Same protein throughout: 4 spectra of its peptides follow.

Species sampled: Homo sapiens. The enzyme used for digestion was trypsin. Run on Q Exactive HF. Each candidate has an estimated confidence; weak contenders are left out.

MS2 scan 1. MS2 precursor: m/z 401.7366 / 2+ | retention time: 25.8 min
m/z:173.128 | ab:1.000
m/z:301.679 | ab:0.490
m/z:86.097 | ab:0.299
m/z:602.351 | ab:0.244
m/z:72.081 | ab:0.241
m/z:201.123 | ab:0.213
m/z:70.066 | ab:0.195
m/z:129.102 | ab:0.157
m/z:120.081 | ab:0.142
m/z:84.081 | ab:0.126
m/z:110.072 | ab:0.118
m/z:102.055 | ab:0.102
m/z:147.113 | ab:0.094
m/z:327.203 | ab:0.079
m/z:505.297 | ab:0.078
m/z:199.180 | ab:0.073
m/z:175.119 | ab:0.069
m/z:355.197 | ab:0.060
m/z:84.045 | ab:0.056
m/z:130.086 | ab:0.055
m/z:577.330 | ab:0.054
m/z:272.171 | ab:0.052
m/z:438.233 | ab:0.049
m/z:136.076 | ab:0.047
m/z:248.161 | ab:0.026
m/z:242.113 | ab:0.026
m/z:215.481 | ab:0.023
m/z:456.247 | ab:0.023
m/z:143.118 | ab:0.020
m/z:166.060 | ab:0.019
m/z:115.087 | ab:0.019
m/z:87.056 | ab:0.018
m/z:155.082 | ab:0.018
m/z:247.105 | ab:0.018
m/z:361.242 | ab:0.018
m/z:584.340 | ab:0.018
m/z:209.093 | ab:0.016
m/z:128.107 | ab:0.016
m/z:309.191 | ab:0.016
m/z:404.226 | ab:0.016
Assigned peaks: 147.11 (y1+); 248.16 (y2+); 361.24 (y3+); 505.30 (y5+); 602.35 (y6+); 301.68 (y6++); 201.12 (b2+); 355.20 (b4+); 129.10 (y1-H2O+); 130.09 (y1-NH3+); 584.34 (y6-H2O+); 173.13 (a2+); 327.20 (a4+); 155.08 (internal PG); 242.11 (internal PGS); 456.25 (internal PGSIT); 70.07 (imm(P)); 84.08 (imm(K-NH3)); 86.10 (imm(L/I))
Proposed peptides:
1. SLPGSITK, probability 0.99

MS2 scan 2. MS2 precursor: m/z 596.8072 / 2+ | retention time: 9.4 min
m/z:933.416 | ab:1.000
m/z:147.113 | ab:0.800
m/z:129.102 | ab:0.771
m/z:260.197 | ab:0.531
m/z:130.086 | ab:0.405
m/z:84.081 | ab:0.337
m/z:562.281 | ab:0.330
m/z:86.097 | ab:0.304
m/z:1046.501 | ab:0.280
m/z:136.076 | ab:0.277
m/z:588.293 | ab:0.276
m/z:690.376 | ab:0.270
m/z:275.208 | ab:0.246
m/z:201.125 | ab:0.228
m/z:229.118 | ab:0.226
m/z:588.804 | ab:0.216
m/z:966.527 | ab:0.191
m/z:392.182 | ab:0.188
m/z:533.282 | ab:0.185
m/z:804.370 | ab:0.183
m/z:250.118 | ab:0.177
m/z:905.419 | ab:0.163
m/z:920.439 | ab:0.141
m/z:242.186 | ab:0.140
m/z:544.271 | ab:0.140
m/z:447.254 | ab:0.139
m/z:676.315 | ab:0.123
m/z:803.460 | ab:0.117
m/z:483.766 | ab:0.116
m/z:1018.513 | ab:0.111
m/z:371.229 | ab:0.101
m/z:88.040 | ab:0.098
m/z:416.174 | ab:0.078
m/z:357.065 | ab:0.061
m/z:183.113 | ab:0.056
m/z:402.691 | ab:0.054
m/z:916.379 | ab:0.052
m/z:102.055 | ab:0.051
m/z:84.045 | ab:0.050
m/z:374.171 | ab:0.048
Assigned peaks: 147.11 (y1+); 260.20 (y2+); 676.32 (b5+); 804.37 (b6+); 402.69 (b6++); 933.42 (b7+); 1046.50 (b8+); 129.10 (y1-H2O+); 130.09 (y1-NH3+); 242.19 (y2-H2O+); 371.23 (y3-H2O+); 250.12 (a2+); 905.42 (a7+); 588.29 (precursor-NH3++); 84.05 (imm(E-H2O)); 84.08 (imm(K-NH3)); 86.10 (imm(L/I)); 102.06 (imm(E)); 136.08 (imm(Y))
Proposed peptides:
1. NYRQNQELK, probability 0.99

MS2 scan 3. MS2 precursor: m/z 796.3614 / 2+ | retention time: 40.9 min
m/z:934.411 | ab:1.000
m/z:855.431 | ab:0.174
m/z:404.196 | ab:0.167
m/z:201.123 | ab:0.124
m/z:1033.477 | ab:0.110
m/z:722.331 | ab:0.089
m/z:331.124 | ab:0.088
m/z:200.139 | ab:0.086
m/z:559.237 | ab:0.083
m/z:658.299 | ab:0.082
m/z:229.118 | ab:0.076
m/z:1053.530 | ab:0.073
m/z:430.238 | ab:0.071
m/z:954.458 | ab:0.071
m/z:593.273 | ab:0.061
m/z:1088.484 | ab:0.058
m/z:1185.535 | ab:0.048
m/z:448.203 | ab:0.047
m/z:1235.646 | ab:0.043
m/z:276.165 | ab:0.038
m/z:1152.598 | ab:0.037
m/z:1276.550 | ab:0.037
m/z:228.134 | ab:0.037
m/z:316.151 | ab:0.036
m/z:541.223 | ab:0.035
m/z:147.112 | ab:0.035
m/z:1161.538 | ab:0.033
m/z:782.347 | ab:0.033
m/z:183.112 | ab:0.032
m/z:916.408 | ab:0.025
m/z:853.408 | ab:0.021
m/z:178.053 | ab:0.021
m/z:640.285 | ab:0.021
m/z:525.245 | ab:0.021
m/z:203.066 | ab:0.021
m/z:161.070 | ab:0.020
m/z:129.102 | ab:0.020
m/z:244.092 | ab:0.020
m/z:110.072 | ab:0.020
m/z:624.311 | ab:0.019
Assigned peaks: 276.17 (y2+); 722.33 (y6+); 934.41 (y8+); 1033.48 (y9+); 1161.54 (y10+); 1276.55 (y11+); 229.12 (b2+); 316.15 (b3+); 559.24 (b5+); 658.30 (b6+); 916.41 (y8-H2O+); 541.22 (b5-H2O+); 640.29 (b6-H2O+); 201.12 (a2+); 200.14 (internal QV-CO); 203.07 (internal SD); 228.13 (internal QV); 244.09 (internal DQ); 331.12 (internal SDQ)
Proposed peptides:
1. DLSDQVPDTESETR, probability 0.99

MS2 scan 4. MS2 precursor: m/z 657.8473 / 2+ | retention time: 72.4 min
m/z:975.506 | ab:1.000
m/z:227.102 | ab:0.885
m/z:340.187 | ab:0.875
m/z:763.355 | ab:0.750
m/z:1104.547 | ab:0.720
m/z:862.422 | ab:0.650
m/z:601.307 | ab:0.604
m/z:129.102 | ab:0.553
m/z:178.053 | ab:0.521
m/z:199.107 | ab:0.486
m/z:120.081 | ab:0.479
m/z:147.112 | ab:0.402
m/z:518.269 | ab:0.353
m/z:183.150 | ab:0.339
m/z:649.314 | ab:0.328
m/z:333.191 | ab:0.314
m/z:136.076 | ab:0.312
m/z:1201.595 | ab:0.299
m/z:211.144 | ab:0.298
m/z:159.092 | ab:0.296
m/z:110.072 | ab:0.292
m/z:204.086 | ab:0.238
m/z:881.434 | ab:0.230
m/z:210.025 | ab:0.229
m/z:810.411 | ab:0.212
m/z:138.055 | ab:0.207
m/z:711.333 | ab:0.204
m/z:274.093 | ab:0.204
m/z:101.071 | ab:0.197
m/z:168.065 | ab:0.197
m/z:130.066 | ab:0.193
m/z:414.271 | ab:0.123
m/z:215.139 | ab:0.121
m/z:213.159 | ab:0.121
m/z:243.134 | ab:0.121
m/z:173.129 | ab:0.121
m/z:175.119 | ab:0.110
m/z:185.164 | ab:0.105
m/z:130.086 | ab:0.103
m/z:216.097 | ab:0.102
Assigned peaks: 147.11 (y1+); 333.19 (y2+); 518.27 (y4+); 649.31 (y5+); 763.36 (y6+); 862.42 (y7+); 975.51 (y8+); 1104.55 (y9+); 1201.60 (y10+); 601.31 (y10++); 211.14 (b2+); 340.19 (b3+); 129.10 (y1-H2O+); 130.09 (y1-NH3+); 183.15 (a2+); 185.16 (internal LV-CO); 199.11 (internal PE-CO); 213.16 (internal LV); 215.14 (internal EL-CO); 227.10 (internal PE); 243.13 (internal EL); 101.07 (imm(Q)); 159.09 (imm(W))
Proposed peptides:
1. IPELVNMGQWK, probability 0.99

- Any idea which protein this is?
  Complement C3 (C3, P01024).